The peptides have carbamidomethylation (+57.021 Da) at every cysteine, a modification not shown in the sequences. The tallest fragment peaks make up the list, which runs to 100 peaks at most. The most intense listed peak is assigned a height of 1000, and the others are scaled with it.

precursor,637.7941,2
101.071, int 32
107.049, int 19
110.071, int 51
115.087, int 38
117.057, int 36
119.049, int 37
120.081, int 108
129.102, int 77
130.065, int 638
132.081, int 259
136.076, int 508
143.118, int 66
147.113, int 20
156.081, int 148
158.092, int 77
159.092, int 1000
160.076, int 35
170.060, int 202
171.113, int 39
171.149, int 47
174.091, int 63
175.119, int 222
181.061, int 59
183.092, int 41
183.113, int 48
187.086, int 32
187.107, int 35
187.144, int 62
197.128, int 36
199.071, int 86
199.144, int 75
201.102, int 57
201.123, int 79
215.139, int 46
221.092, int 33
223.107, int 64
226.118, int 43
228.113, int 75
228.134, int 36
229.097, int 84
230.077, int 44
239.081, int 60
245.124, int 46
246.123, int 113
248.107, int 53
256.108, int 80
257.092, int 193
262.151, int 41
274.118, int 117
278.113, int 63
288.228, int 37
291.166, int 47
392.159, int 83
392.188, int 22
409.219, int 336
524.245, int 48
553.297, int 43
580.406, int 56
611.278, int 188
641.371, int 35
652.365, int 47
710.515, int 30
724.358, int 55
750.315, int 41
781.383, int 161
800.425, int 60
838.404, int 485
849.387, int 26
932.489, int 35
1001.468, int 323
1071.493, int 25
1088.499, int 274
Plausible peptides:
1) WSYGGLSDFSR (prob. 0.99)
Modified residues: none; Calculated monoisotopic mass: 1273.5728 Da; Share of listed intensity explained: 57%; Cleavages seen: 10 of 10; Measured neutral mass: 1273.574 Da
Marked peaks: imm(F) at 120.081 | imm(Y) at 136.076 | internal GL-CO at 143.118 | y1-NH3 at 158.092 | imm(W) at 159.092 | internal GL at 171.113 | y1 at 175.119 | internal LS-H2O at 183.113 | internal LS at 201.123 | internal YG at 221.092 | internal GGL at 228.134 | y2-NH3 at 245.124 | a2 at 246.123 | b2-H2O at 256.108 | y2 at 262.151 | b2 at 274.118 | internal YGG at 278.113 | y3-NH3 at 392.188 | y3 at 409.219 | y4 at 524.245 | y5 at 611.278 | y6 at 724.358 | y7 at 781.383 | y8 at 838.404 | y9 at 1001.468 | y10 at 1088.499

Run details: Organism of origin: Synechococcus elongatus PCC 7942 = FACHB-805. Conditions of this sample: strain: PCC 7942; material: isolated thylakoid membranes; genotype: wild type; medium: BG11; treatment: growth light (40 µmol photons m-2 s-1); time: 14 days. The protein sample was treated with trypsin for digestion. Instrument = Q Exactive.